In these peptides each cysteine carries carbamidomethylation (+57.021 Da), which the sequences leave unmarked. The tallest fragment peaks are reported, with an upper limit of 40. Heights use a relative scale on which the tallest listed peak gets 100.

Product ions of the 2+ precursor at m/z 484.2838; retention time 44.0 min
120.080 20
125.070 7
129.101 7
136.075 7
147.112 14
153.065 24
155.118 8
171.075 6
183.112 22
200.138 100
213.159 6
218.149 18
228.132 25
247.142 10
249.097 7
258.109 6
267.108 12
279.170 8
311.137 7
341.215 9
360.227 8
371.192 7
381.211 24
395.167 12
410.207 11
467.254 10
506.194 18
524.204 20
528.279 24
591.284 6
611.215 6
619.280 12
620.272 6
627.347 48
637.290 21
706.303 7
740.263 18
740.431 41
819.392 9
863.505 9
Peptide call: NLIVFYAK
Assignment confidence: near certain, 99%
Runners-up: n/a
Chemical formula: C48H74N10O11
Monoisotopic mass: 966.5539 Da
Mass error: -0.8 ppm
Protein match: tRNA/rRNA methyltransferase SpoU type domain-containing protein (CELE_T14B4.1, Q22484)
Order not fixed by the main ion series: N1-L2
Peak labels: 120.080 immonium F, 129.101 y1-18, 136.075 immonium Y, 147.112 y1, 200.138 a2, 213.159 int(IV), 218.149 y2, 228.132 b2, 247.142 int(VF), 311.137 int(FY), 341.215 b3, 360.227 int(IVF), 381.211 y3, 410.207 int(VFY), 528.279 y4, 627.347 y5, 740.431 y6

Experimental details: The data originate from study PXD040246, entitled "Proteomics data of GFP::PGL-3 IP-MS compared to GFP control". The sample material stems from Caenorhabditis elegans. Embryo extracts incubated with GFP-Trap beads, washed, boiled in SDS buffer, SDS-PAGE and in-gel digestion; nanoLC (C18, 73-min gradient) on Orbitrap Exploris 480 with FAIMS Pro (CV -45/-65), DDA, label-free quantification. Sample conditions: material: embryos; treatment: heat stress (26 °C); extract: GFP-Trap immunoprecipitation. Digestion enzyme: trypsin. Acquired on Orbitrap Exploris 480 with HCD.